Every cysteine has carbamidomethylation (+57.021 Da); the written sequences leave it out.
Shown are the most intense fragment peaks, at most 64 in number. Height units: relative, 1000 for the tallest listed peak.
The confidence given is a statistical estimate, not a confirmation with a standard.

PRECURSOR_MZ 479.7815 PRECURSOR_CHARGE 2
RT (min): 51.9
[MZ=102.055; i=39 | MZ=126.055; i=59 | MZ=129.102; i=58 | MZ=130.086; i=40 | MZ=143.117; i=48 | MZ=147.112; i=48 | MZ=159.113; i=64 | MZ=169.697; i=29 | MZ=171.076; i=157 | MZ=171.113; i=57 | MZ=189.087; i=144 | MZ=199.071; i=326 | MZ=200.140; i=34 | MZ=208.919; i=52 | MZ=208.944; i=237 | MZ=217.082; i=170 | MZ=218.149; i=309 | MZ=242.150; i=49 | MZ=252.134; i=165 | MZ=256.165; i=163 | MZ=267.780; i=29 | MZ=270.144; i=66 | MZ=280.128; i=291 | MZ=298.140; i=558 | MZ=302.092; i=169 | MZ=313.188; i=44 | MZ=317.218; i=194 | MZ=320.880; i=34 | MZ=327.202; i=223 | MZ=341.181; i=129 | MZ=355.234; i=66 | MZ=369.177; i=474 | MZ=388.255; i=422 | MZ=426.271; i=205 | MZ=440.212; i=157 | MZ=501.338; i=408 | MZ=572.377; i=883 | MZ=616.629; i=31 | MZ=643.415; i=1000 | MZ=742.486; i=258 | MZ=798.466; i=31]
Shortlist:
1. ESVAAIAVAK (confidence 0.99)
Molecular formula: C42H75N11O14
Monoisotopic mass: 957.5495 Da
Share of listed intensity explained: 77%
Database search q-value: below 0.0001
Protein: Fructosamine deglycase (BSQ50_11620, A0A3Q8D1D1)
Protein positions: 81-90
Taxon: Liquorilactobacillus nagelii
Assigned peaks: 643.415 y7 | 572.377 y6 | 298.140 b3-H2O | 369.177 b4-H2O | 388.255 y4 | 501.338 y5 | 199.071 b2-H2O | 218.149 y2 | 742.486 y8 | 327.202 int. AAIA | 317.218 y3 | 217.082 b2 | 256.165 int. AAI | 440.212 b5-H2O | 189.087 a2 | 355.234 int. VAAI | 129.102 y1-H2O | 171.113 int. VA | 242.150 int. VAA | 147.112 y1 | 143.117 int. VA-CO | 130.086 y1-NH3 | 102.055 a1 | 200.140 y2-H2O

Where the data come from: Conditions of this sample: organism: Liquorilactobacillus hordei; strain: TMW 1.1822; material: whole culture cells; treatment: none (single culture); time: 10 hour; medium: water kefir medium. Proteolytic enzyme: trypsin. Spectra were acquired by HCD fragmentation; the instrument was Q Exactive HF.